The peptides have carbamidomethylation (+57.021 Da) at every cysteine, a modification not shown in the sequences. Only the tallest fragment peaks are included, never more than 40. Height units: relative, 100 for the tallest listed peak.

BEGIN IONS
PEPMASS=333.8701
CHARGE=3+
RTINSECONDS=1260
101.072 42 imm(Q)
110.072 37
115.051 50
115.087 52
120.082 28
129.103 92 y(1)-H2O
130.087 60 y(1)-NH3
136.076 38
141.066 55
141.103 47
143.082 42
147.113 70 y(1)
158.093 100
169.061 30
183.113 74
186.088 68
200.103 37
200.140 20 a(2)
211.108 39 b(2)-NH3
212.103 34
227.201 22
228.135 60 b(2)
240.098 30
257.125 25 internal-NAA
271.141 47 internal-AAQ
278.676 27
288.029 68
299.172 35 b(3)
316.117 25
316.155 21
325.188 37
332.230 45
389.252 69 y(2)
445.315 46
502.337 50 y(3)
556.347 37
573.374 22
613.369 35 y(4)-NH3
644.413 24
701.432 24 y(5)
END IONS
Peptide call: LNAAQLK(gg)K, near certain, 99%
Modifications: a diglycine remnant of ubiquitin on K7
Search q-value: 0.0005
From protein: WD repeat-containing protein 19 (WDR19, Q8NEZ3)
Protein positions: 1321-1328
Protein's organism: Homo sapiens

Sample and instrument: Derived from Homo sapiens. Conditions of this sample: strain: U2OS; material: cells; treatment: MG132 (proteasome inhibitor); dose: 10 µM; time: 4 h; medium: DMEM with 10% fetal bovine serum; extract: diGly (K-ε-GG) antibody enrichment; fraction: pool P2. For digestion, trypsin was used. The instrument in this experiment was Q Exactive; ions were fragmented by HCD.